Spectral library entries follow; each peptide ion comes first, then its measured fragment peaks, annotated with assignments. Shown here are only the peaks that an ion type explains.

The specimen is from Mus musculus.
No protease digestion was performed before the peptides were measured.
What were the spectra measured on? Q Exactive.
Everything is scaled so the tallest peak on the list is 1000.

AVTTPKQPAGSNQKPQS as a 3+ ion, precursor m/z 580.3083
101.070 (201) = immonium Q
106.051 (92) = y1
143.118 (1000) = a2
171.113 (513) = b2
226.119 (280) = internal-PAG
314.135 (86) = y3-NH3
331.161 (501) = y3
354.213 (221) = internal-PKQ
355.202 (128) = b4-H2O
387.163 (100) = internal-GSNQ
459.259 (164) = y4
507.260 (103) = y10^2
675.340 (86) = y13-NH3^2
683.354 (148) = y6-H2O
708.400 (110) = b7-H2O
726.416 (580) = b7
776.389 (97) = y15-NH3^2
845.410 (353) = y8
1013.498 (522) = y10
1021.527 (121) = b11-NH3
1123.548 (219) = y11-H2O
1141.559 (398) = y11
1366.709 (658) = y13
Probability correct: 98%

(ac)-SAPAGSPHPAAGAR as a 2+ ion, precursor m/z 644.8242
102.055 (57) = a1
110.071 (81) = immonium H
175.119 (144) = y1
183.076 (95) = b2-H2O
201.086 (51) = b2
226.119 (83) = internal-PAG
246.156 (116) = y2
298.141 (85) = b3
313.149 (108) = internal-PAGS
388.708 (76) = y8^2
460.737 (52) = y10^2
535.773 (192) = y12-H2O^2
542.303 (501) = y6
547.263 (114) = internal-PAGSPH
580.292 (111) = y13^2
635.806 (134) = precursor-H2O^2
679.354 (107) = y7
776.413 (577) = y8
863.452 (94) = y9
920.460 (191) = y10
991.494 (119) = y11
1088.542 (1000) = y12
Probability correct: 99%

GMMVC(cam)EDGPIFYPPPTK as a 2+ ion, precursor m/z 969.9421
104.053 (143) = immonium M
120.081 (44) = immonium F
129.102 (115) = y1-H2O
133.043 (27) = immonium C(cam)
136.075 (51) = immonium Y
147.112 (27) = y1
161.074 (37) = a2
183.149 (17) = internal-PI-CO
189.069 (121) = b2
195.112 (35) = internal-PP
199.107 (22) = internal-PT
211.143 (18) = internal-PI
248.160 (17) = y2
260.105 (31) = internal-VC(cam)
290.080 (34) = internal-C(cam)E
320.108 (266) = b3
345.212 (120) = y3
405.105 (56) = internal-C(cam)ED
419.177 (51) = b4
424.254 (33) = y4-H2O
442.265 (345) = y4
521.308 (83) = y5-H2O
539.317 (1000) = y5
702.380 (130) = y6
849.452 (75) = y7
1059.585 (96) = y9
1116.607 (150) = y10
1231.633 (120) = y11
1360.675 (77) = y12
1520.708 (120) = y13
1619.784 (28) = y14
Probability correct: 99%

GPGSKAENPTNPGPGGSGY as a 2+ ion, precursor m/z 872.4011
136.076 (22) = immonium Y
155.081 (39) = b2
182.081 (21) = y1
212.103 (38) = b3
239.102 (23) = y2
281.124 (33) = b4-H2O
299.136 (55) = b4
309.155 (28) = internal-PGPG
313.151 (21) = internal-NPT
341.145 (27) = internal-ENP
356.154 (26) = internal-PGGSG
366.178 (38) = internal-NPGP
370.208 (20) = internal-PGSK
427.233 (29) = b5
453.208 (37) = internal-PGPGGS
480.256 (21) = b6-H2O
498.269 (22) = b6
519.219 (34) = y6-H2O
537.230 (340) = y6
594.250 (104) = y7
609.299 (22) = b7-H2O
627.311 (48) = b7
673.293 (77) = y8-H2O
691.303 (1000) = y8
723.340 (24) = y15^2
724.324 (56) = b8-NH3
741.351 (194) = b8
805.349 (45) = y9
838.398 (25) = b9
939.454 (71) = b10
1003.445 (81) = y11
1035.481 (34) = b11-H2O
1036.471 (104) = b11-NH3
1053.492 (453) = b11
1207.579 (58) = b13
1487.670 (30) = b17-H2O
Probability correct: 99%